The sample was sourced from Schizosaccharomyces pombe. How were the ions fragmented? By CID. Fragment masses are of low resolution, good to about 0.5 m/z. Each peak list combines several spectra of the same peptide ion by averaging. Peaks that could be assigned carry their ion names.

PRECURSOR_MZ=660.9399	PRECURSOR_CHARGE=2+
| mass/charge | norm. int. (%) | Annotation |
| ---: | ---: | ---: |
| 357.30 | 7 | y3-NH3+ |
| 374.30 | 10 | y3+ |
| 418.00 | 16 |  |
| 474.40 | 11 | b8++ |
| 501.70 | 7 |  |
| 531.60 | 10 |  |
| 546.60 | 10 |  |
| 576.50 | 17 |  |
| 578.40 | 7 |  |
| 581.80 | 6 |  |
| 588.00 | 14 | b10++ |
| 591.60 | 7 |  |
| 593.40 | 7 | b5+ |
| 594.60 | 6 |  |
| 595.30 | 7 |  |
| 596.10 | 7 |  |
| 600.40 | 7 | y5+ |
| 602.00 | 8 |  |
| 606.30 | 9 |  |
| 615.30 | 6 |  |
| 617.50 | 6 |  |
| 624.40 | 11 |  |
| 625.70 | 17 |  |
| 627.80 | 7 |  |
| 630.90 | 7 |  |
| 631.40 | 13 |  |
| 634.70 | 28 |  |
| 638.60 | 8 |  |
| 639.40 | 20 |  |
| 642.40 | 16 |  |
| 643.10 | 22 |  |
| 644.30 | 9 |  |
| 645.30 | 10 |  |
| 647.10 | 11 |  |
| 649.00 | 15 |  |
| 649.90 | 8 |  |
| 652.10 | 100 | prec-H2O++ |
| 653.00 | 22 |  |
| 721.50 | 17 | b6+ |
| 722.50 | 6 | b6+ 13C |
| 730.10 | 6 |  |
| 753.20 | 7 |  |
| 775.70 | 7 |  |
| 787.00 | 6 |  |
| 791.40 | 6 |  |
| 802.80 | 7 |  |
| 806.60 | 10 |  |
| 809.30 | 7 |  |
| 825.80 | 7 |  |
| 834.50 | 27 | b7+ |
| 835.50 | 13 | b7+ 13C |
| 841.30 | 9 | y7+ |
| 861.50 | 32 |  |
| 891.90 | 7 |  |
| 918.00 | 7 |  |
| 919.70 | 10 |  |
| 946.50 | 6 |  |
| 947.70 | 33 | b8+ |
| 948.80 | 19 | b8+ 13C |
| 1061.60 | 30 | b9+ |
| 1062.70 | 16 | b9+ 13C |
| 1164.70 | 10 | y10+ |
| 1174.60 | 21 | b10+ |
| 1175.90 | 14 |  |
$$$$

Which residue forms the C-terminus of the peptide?
K (lysine).

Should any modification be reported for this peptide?
Negative.

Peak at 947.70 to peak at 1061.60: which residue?
The interval measures 113.90 and matches asparagine (N), residue mass 114.04.

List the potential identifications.
RPLILQLINLK (99%)

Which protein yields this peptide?
Dynamin-related protein dnm1 (dnm1, Q09748), residues 62 to 72.

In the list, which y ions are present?
y3, y5, y7 and y10.